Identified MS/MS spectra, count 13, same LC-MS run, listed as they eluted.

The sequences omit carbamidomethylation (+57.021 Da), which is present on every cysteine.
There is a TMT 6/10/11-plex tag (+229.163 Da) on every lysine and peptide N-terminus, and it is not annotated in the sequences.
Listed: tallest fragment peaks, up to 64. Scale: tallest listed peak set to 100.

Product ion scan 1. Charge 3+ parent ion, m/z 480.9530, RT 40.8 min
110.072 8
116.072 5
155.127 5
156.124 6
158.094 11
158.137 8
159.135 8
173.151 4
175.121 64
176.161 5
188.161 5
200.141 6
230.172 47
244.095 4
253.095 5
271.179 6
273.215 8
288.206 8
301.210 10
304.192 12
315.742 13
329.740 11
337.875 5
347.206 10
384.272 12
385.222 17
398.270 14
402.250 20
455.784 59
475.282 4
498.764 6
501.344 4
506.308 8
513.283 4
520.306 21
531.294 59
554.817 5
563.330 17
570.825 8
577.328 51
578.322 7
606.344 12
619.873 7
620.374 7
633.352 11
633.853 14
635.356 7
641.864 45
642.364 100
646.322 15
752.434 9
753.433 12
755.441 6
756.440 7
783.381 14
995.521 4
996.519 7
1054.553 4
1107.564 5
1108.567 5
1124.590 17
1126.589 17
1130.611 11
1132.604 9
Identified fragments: 175.121 -> y1 +R, 288.206 -> y2 +I, 402.250 -> y3 +N, 531.294 -> y4 +E, 646.322 -> y5 +D, 783.381 -> y6 +H, 570.825 -> y7²⁺ +K, 301.210 -> b1 +A, 329.740 -> b2²⁺ +K, 398.270 -> b3²⁺ +H, 455.784 -> b4²⁺ +D, 520.306 -> b5²⁺ +E, 577.328 -> b6²⁺ +N, 158.094 -> y1-NH3, 271.179 -> y2-NH3, 385.222 -> y3-NH3, 513.283 -> y4-H2O, 273.215 -> a1, 475.282 -> parent-NH3³⁺, 244.095 -> internal-EN, 253.095 -> internal-HD, 110.072 -> imm. H, 230.172 -> tag ion
Sequence: AKHDENIR
Posterior probability: 0.99

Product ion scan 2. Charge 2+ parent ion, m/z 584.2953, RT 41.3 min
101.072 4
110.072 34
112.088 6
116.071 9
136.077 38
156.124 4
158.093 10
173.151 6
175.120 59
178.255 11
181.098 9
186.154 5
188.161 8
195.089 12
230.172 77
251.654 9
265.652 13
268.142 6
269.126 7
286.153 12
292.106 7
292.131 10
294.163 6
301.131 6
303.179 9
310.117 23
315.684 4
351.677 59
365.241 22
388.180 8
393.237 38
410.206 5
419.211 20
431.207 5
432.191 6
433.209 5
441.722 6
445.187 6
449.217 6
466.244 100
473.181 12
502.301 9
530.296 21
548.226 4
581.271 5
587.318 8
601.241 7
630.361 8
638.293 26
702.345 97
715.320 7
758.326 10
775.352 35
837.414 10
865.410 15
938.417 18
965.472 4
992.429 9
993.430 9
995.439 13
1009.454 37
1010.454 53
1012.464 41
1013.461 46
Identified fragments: 175.120 -> y1 +R, 303.179 -> y2 +Q, 466.244 -> y3 +Y, 581.271 -> y4 +D, 638.293 -> y5 +G, 775.352 -> y6 +H, 388.180 -> y6²⁺, 393.237 -> b1 +Y, 530.296 -> b2 +H, 587.318 -> b3 +G, 702.345 -> b4 +D, 351.677 -> b4²⁺, 865.410 -> b5 +Y, 433.209 -> b5²⁺, 158.093 -> y1-NH3, 286.153 -> y2-NH3, 449.217 -> y3-NH3, 758.326 -> y6-NH3, 365.241 -> a1, 502.301 -> a2, 837.414 -> a5, 195.089 -> internal-HG, 292.131 -> internal-YQ, 310.117 -> internal-HGD, 473.181 -> internal-HGDY, 101.072 -> imm. Q, 110.072 -> imm. H, 112.088 -> imm. R-NH3, 136.077 -> imm. Y, 230.172 -> tag ion
Sequence: YHGDYQR
Posterior probability: 0.99

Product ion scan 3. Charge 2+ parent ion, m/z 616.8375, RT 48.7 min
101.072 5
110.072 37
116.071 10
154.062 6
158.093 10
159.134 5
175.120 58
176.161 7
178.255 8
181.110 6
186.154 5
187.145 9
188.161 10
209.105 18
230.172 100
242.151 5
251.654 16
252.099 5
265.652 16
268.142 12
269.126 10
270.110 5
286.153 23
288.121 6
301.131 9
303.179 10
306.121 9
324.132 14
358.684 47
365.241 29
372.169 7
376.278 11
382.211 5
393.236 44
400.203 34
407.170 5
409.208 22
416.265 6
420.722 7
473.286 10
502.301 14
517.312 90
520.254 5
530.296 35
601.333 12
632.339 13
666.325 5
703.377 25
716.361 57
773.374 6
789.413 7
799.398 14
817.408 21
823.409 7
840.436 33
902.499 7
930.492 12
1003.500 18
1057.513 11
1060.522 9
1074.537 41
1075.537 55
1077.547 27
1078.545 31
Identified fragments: 175.120 -> y1 +R, 303.179 -> y2 +Q, 416.265 -> y3 +L, 517.312 -> y4 +T, 632.339 -> y5 +D, 703.377 -> y6 +A, 840.436 -> y7 +H, 420.722 -> y7²⁺, 393.236 -> b1 +Y, 530.296 -> b2 +H, 601.333 -> b3 +A, 716.361 -> b4 +D, 358.684 -> b4²⁺, 817.408 -> b5 +T, 409.208 -> b5²⁺, 930.492 -> b6 +L, 158.093 -> y1-NH3, 286.153 -> y2-NH3, 823.409 -> y7-NH3, 799.398 -> b5-H2O, 400.203 -> b5-H2O²⁺, 365.241 -> a1, 502.301 -> a2, 789.413 -> a5, 902.499 -> a6, 181.110 -> internal-HA-CO, 209.105 -> internal-HA, 242.151 -> internal-LQ, 270.110 -> internal-ADT-H2O, 288.121 -> internal-ADT, 324.132 -> internal-HAD, 101.072 -> imm. Q, 110.072 -> imm. H, 230.172 -> tag ion
Sequence: YHADTLQR
Posterior probability: 0.99

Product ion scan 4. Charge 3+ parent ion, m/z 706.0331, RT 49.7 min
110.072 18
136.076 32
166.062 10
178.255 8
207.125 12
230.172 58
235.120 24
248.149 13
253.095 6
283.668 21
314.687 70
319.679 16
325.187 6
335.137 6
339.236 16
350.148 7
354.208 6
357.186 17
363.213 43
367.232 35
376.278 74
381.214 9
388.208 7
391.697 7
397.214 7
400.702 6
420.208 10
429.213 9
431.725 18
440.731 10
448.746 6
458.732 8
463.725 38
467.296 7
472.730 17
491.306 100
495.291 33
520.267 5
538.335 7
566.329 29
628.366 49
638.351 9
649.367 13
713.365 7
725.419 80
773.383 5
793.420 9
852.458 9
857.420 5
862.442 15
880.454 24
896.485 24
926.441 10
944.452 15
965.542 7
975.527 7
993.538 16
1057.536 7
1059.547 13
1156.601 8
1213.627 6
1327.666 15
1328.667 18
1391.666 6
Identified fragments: 376.278 -> y1 +K, 491.306 -> y2 +D, 628.366 -> y3 +H, 314.687 -> y3²⁺, 725.419 -> y4 +P, 363.213 -> y4²⁺, 896.485 -> y6 +GN, 448.746 -> y6²⁺, 1059.547 -> y7 +Y, 367.232 -> b1 +H, 495.291 -> b2 +Q, 248.149 -> b2²⁺, 566.329 -> b3 +A, 283.668 -> b3²⁺, 713.365 -> b4 +M[Oxidation], 357.186 -> b4²⁺, 400.702 -> b5²⁺ +S, 857.420 -> b6 +G, 429.213 -> b6²⁺, 944.452 -> b7 +S, 472.730 -> b7²⁺, 1057.536 -> b8 +L, 1391.666 -> b11 +YGN, 354.208 -> y4-H2O²⁺, 649.367 -> b4-CH4SO, 391.697 -> b5-H2O²⁺, 793.420 -> b6-CH4SO, 420.208 -> b6-H2O²⁺, 880.454 -> b7-CH4SO, 926.441 -> b7-H2O, 463.725 -> b7-H2O²⁺, 993.538 -> b8-CH4SO, 520.267 -> b8-H2O²⁺, 1156.601 -> b9-CH4SO, 1213.627 -> b10-CH4SO, 1327.666 -> b11-CH4SO, 339.236 -> a1, 467.296 -> a2, 538.335 -> a3, 207.125 -> internal-PH-CO, 235.120 -> internal-PH, 253.095 -> internal-HD, 335.137 -> internal-YGN, 350.148 -> internal-PHD, 110.072 -> imm. H, 136.076 -> imm. Y, 230.172 -> tag ion, 1328.667 -> b11-CH4SO iso1
Sequence: HQAM[Oxidation]SGSLYGNPHDK
Posterior probability: 0.99

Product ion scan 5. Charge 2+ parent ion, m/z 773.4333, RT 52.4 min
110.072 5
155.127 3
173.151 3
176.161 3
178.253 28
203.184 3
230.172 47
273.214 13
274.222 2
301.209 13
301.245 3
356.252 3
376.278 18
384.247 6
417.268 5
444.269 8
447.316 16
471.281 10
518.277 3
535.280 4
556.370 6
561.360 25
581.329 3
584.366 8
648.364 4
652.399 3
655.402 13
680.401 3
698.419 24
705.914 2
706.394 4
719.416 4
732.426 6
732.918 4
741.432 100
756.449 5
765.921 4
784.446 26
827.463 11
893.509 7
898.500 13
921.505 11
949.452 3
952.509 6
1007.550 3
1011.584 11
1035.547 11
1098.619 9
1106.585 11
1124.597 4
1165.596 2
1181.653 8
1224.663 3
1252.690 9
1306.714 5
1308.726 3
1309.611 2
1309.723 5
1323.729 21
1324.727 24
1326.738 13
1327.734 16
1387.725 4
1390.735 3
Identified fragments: 376.278 -> y1 +K, 447.316 -> y2 +A, 561.360 -> y3 +N, 698.419 -> y4 +H, 827.463 -> y5 +E, 898.500 -> y6 +A, 1011.584 -> y7 +L, 1098.619 -> y8 +S, 301.209 -> b1 +A, 535.280 -> b3 +M[Oxidation]S, 648.364 -> b4 +L, 1181.653 -> y9-CH4SO, 384.247 -> b2-CH4SO, 471.281 -> b3-CH4SO, 584.366 -> b4-CH4SO, 655.402 -> b5-CH4SO, 784.446 -> b6-CH4SO, 921.505 -> b7-CH4SO, 1035.547 -> b8-CH4SO, 1106.585 -> b9-CH4SO, 273.214 -> a1, 741.432 -> parent-CH4SO²⁺, 110.072 -> imm. H, 230.172 -> tag ion
Sequence: AM[Oxidation]SLAEHNAK
Posterior probability: 0.99

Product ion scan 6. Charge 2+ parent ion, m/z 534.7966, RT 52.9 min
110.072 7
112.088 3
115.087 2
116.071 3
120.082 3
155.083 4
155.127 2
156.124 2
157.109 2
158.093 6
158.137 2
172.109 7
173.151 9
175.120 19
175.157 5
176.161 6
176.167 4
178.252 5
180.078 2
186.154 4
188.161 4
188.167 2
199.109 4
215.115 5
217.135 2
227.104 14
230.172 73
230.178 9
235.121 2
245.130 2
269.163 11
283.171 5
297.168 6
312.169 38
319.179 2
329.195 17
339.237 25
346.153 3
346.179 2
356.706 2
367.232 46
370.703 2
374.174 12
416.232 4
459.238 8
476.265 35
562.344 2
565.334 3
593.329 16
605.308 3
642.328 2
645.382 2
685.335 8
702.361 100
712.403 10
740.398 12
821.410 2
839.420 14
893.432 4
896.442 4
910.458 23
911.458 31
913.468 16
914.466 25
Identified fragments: 175.120 -> y1 +R, 329.195 -> y3 +PG, 476.265 -> y4 +F, 605.308 -> y5 +E, 702.361 -> y6 +P, 367.232 -> b1 +H, 593.329 -> b3 +PE, 740.398 -> b4 +F, 370.703 -> b4²⁺, 157.109 -> y1-H2O, 158.093 -> y1-NH3, 215.115 -> y2-NH3, 312.169 -> y3-NH3, 459.238 -> y4-NH3, 685.335 -> y6-NH3, 339.237 -> a1, 565.334 -> a3, 712.403 -> a4, 155.083 -> internal-PG, 199.109 -> internal-PE-CO, 217.135 -> internal-FP-CO, 227.104 -> internal-PE, 245.130 -> internal-FP, 374.174 -> internal-PEF, 110.072 -> imm. H, 112.088 -> imm. R-NH3, 120.082 -> imm. F, 230.172 -> tag ion
Sequence: HPEFPGR
Posterior probability: 0.99

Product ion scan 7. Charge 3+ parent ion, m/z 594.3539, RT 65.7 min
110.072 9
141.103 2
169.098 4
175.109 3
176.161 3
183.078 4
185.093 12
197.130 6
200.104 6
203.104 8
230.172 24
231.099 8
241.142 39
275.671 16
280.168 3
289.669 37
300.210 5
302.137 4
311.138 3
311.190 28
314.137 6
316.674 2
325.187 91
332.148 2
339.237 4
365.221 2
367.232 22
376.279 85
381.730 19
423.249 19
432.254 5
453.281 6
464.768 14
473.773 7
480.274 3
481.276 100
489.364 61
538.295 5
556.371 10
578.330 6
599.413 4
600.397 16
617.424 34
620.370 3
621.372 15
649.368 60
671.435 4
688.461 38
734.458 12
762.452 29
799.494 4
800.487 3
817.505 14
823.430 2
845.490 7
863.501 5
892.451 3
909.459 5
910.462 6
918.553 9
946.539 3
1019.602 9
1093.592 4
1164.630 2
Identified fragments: 376.279 -> y1 +K, 489.364 -> y2 +I, 617.424 -> y3 +Q, 688.461 -> y4 +A, 817.505 -> y5 +E, 918.553 -> y6 +T, 1019.602 -> y7 +T, 367.232 -> b1 +H, 481.276 -> b2 +N, 241.142 -> b2²⁺, 578.330 -> b3 +P, 289.669 -> b3²⁺, 649.368 -> b4 +A, 325.187 -> b4²⁺, 762.452 -> b5 +I, 381.730 -> b5²⁺, 863.501 -> b6 +T, 432.254 -> b6²⁺, 1093.592 -> b8 +TE, 1164.630 -> b9 +A, 599.413 -> y3-H2O, 600.397 -> y3-NH3, 671.435 -> y4-NH3, 799.494 -> y5-H2O, 316.674 -> b4-NH3²⁺, 845.490 -> b6-H2O, 423.249 -> b6-H2O²⁺, 946.539 -> b7-H2O, 473.773 -> b7-H2O²⁺, 538.295 -> b8-H2O²⁺, 339.237 -> a1, 453.281 -> a2, 621.372 -> a4, 734.458 -> a5, 141.103 -> internal-PA-CO, 169.098 -> internal-PA, 175.109 -> internal-TT-CO, 185.093 -> internal-TT-H2O, 200.104 -> internal-AQ, 203.104 -> internal-TT, 231.099 -> internal-TE, 302.137 -> internal-TEA, 314.137 -> internal-TTE-H2O, 332.148 -> internal-TTE, 110.072 -> imm. H, 230.172 -> tag ion
Sequence: HNPAITTEAQIK
Posterior probability: 0.99

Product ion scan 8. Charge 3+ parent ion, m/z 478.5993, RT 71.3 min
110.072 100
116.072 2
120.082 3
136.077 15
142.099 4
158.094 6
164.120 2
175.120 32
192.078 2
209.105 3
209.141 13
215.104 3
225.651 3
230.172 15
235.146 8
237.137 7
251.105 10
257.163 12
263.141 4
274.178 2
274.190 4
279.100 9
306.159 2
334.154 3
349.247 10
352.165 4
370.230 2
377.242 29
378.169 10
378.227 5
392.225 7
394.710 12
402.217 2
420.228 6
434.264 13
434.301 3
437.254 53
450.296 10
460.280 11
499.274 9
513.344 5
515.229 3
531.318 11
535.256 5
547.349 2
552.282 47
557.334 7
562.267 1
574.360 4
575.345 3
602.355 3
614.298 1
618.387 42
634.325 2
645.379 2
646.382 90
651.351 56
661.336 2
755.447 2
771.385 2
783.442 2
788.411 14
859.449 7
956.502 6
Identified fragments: 175.120 -> y1 +R, 274.190 -> y2 +V, 437.254 -> y3 +Y, 552.282 -> y4 +D, 651.351 -> y5 +V, 788.411 -> y6 +H, 394.710 -> y6²⁺, 859.449 -> y7 +A, 956.502 -> y8 +P, 377.242 -> b1 +F, 575.345 -> b3 +TP, 646.382 -> b4 +A, 783.442 -> b5 +H, 392.225 -> b5²⁺, 499.274 -> b7²⁺ +VD, 158.094 -> y1-NH3, 257.163 -> y2-NH3, 420.228 -> y3-NH3, 535.256 -> y4-NH3, 634.325 -> y5-NH3, 771.385 -> y6-NH3, 460.280 -> b2-H2O, 557.334 -> b3-H2O, 349.247 -> a1, 450.296 -> a2, 547.349 -> a3, 618.387 -> a4, 755.447 -> a5, 209.105 -> internal-AH, 209.141 -> internal-HV-CO, 215.104 -> internal-VD, 235.146 -> internal-YV-CO, 237.137 -> internal-HV, 251.105 -> internal-DY-CO, 263.141 -> internal-YV, 279.100 -> internal-DY, 306.159 -> internal-PAH, 352.165 -> internal-HVD, 378.169 -> internal-VDY, 515.229 -> internal-HVDY, 110.072 -> imm. H, 120.082 -> imm. F, 136.077 -> imm. Y, 230.172 -> tag ion
Sequence: FTPAHVDYVR
Posterior probability: 0.99

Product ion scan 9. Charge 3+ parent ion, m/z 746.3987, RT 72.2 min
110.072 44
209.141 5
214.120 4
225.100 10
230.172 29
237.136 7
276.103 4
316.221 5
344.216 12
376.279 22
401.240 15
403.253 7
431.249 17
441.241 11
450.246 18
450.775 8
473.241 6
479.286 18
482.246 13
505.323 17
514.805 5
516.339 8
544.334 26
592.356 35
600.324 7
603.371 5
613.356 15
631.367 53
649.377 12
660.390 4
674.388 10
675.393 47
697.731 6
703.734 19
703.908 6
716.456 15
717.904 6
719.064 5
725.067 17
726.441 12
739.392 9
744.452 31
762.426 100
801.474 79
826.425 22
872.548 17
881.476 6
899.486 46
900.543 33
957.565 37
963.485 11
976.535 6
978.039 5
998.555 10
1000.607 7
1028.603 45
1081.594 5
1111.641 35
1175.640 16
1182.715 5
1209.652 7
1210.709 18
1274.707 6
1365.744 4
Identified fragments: 376.279 -> y1 +K, 505.323 -> y2 +E, 592.356 -> y3 +S, 739.392 -> y4 +M[Oxidation], 826.425 -> y5 +S, 963.485 -> y6 +H, 482.246 -> y6²⁺, 344.216 -> b1 +N, 431.249 -> b2 +S, 544.334 -> b3 +L, 631.367 -> b4 +S, 744.452 -> b5 +I, 801.474 -> b6 +G, 900.543 -> b7 +V, 957.565 -> b8 +G, 1028.603 -> b9 +A, 1175.640 -> b10 +M[Oxidation], 1274.707 -> b11 +V, 675.393 -> y4-CH4SO, 762.426 -> y5-CH4SO, 899.486 -> y6-CH4SO, 450.246 -> y6-CH4SO²⁺, 473.241 -> y6-H2O²⁺, 998.555 -> y7-CH4SO, 613.356 -> b4-H2O, 726.441 -> b5-H2O, 1111.641 -> b10-CH4SO, 1210.709 -> b11-CH4SO, 316.221 -> a1, 403.253 -> a2, 516.339 -> a3, 603.371 -> a4, 716.456 -> a5, 872.548 -> a7, 1000.607 -> a9, 725.067 -> parent-CH4SO³⁺, 209.141 -> internal-VH-CO, 214.120 -> internal-GVG, 225.100 -> internal-HS, 237.136 -> internal-VH, 276.103 -> internal-GAM[Oxidation], 401.240 -> internal-SLSI, 110.072 -> imm. H, 230.172 -> tag ion
Sequence: NSLSIGVGAM[Oxidation]VHSM[Oxidation]SEK
Posterior probability: 0.99

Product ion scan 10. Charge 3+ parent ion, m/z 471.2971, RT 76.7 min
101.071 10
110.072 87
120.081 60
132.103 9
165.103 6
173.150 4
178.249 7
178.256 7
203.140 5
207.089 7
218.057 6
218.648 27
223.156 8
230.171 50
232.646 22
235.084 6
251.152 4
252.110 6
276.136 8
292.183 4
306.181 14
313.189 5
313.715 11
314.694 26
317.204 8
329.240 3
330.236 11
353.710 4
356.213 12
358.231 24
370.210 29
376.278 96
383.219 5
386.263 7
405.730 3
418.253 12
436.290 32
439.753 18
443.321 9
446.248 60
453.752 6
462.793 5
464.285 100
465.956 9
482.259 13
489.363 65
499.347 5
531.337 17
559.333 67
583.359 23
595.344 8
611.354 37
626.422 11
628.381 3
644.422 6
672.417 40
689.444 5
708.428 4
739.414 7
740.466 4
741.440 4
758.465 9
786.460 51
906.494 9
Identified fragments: 376.278 -> y1 +K, 489.363 -> y2 +I, 626.422 -> y3 +H, 313.715 -> y3²⁺, 740.466 -> y4 +N, 317.204 -> b1 +S, 446.248 -> b2 +E, 559.333 -> b3 +L, 672.417 -> b4 +L, 786.460 -> b5 +N, 906.494 -> b6-NH3, 453.752 -> b6-NH3²⁺, 418.253 -> a2, 531.337 -> a3, 644.422 -> a4, 758.465 -> a5, 223.156 -> internal-HI-CO, 251.152 -> internal-HI, 252.110 -> internal-NH, 110.072 -> imm. H, 230.171 -> tag ion
Sequence: SELLNHIK
Posterior probability: 0.99

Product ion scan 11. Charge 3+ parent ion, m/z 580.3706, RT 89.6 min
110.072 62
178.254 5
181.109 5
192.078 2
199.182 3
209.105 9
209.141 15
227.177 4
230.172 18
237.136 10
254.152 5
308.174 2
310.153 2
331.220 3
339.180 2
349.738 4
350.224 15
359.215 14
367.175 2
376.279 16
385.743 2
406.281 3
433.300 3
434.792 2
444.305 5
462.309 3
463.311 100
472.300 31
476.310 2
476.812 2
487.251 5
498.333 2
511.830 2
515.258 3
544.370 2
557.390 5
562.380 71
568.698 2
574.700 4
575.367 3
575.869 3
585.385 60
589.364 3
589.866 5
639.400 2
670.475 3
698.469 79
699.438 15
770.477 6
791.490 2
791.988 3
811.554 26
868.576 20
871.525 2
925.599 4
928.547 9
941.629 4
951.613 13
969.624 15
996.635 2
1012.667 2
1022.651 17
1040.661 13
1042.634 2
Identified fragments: 376.279 -> y1 +K, 463.311 -> y2 +S, 562.380 -> y3 +V, 699.438 -> y4 +H, 350.224 -> y4²⁺, 770.477 -> y5 +A, 385.743 -> y5²⁺, 871.525 -> y6 +T, 928.547 -> y7 +G, 359.215 -> b1 +E, 472.300 -> b2 +I, 585.385 -> b3 +I, 698.469 -> b4 +L, 811.554 -> b5 +I, 868.576 -> b6 +G, 969.624 -> b7 +T, 1040.661 -> b8 +A, 589.364 -> b9²⁺ +H, 544.370 -> y3-H2O, 951.613 -> b7-H2O, 1022.651 -> b8-H2O, 331.220 -> a1, 444.305 -> a2, 557.390 -> a3, 670.475 -> a4, 941.629 -> a7, 1012.667 -> a8, 181.109 -> internal-AH-CO, 199.182 -> internal-II-CO, 209.105 -> internal-AH, 209.141 -> internal-HV-CO, 227.177 -> internal-II, 237.136 -> internal-HV, 308.174 -> internal-AHV, 310.153 -> internal-TAH, 367.175 -> internal-GTAH, 110.072 -> imm. H, 230.172 -> tag ion
Sequence: EIILIGTAHVSK
Posterior probability: 0.99

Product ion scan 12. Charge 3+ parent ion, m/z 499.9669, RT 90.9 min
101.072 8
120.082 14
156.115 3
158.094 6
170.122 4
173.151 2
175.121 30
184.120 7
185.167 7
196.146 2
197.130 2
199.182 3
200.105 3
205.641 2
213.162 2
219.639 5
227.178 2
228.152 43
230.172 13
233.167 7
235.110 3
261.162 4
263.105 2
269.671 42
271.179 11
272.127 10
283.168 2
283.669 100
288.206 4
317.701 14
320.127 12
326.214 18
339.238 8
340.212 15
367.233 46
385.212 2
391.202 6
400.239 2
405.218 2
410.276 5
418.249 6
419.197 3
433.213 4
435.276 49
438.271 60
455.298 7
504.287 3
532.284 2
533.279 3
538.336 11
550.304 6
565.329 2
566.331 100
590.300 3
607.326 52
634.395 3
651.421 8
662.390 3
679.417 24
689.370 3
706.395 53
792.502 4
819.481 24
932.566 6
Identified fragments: 175.121 -> y1 +R, 288.206 -> y2 +L, 435.276 -> y3 +F, 550.304 -> y4 +D, 607.326 -> y5 +G, 706.395 -> y6 +V, 819.481 -> y7 +L, 932.566 -> y8 +I, 367.233 -> b1 +H, 184.120 -> b1²⁺, 438.271 -> b2 +A, 219.639 -> b2²⁺, 566.331 -> b3 +Q, 283.669 -> b3²⁺, 679.417 -> b4 +I, 340.212 -> b4²⁺, 792.502 -> b5 +L, 662.390 -> b10²⁺, 158.094 -> y1-NH3, 271.179 -> y2-NH3, 418.249 -> y3-NH3, 533.279 -> y4-NH3, 590.300 -> y5-NH3, 689.370 -> y6-NH3, 339.238 -> a1, 410.276 -> a2, 538.336 -> a3, 651.421 -> a4, 185.167 -> internal-LV-CO, 199.182 -> internal-IL-CO, 200.105 -> internal-AQ, 213.162 -> internal-LV, 227.178 -> internal-IL, 233.167 -> internal-FL-CO, 235.110 -> internal-DF-CO, 261.162 -> internal-FL, 263.105 -> internal-DF, 272.127 -> internal-VGD, 320.127 -> internal-GDF, 385.212 -> internal-LVGD, 419.197 -> internal-VGDF, 433.213 -> internal-GDFL, 101.072 -> imm. Q, 120.082 -> imm. F, 230.172 -> tag ion
Sequence: HAQILVGDFLR
Posterior probability: 0.99

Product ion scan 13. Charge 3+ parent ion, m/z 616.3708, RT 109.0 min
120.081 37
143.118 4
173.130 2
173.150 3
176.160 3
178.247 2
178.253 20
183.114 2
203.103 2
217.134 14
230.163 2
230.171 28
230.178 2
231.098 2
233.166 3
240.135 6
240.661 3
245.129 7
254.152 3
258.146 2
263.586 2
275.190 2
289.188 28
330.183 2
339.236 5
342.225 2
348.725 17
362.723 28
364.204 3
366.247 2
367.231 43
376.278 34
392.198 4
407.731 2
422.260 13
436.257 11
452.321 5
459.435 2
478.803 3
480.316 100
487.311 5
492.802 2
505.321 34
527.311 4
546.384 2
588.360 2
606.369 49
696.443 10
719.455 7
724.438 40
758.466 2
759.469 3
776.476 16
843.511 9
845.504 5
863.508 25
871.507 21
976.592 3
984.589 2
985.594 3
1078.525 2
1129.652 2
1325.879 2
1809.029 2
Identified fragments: 376.278 -> y1 +K, 505.321 -> y2 +E, 606.369 -> y3 +T, 719.455 -> y4 +L, 776.476 -> y5 +G, 863.508 -> y6 +S, 976.592 -> y7 +L, 367.231 -> b1 +H, 480.316 -> b2 +L, 240.661 -> b2²⁺, 289.188 -> b3²⁺ +P, 724.438 -> b4 +F, 362.723 -> b4²⁺, 871.507 -> b5 +F, 436.257 -> b5²⁺, 984.589 -> b6 +L, 492.802 -> b6²⁺, 487.311 -> y2-H2O, 588.360 -> y3-H2O, 758.466 -> y5-H2O, 845.504 -> y6-H2O, 527.311 -> b7-H2O²⁺, 339.236 -> a1, 452.321 -> a2, 696.443 -> a4, 843.511 -> a5, 203.103 -> internal-TE-CO, 217.134 -> internal-PF-CO, 231.098 -> internal-TE, 240.135 -> internal-LSG-H2O, 245.129 -> internal-PF, 258.146 -> internal-LSG, 392.198 -> internal-PFF, 120.081 -> imm. F, 230.171 -> tag ion
Sequence: HLPFFLSGLTEK
Posterior probability: 0.99

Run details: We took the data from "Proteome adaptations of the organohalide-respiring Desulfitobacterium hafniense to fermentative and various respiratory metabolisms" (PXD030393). The specimen is from Desulfitobacterium hafniense DCB-2. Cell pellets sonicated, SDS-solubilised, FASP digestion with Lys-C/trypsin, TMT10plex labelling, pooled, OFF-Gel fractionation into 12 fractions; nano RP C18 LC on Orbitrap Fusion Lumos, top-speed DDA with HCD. Recorded for this sample: strain: DCB-2; material: cells; extract: OFF-Gel peptide fraction; fraction: 09. Digestion enzyme: trypsin. Note that the data were acquired on Orbitrap Fusion Lumos with HCD fragmentation.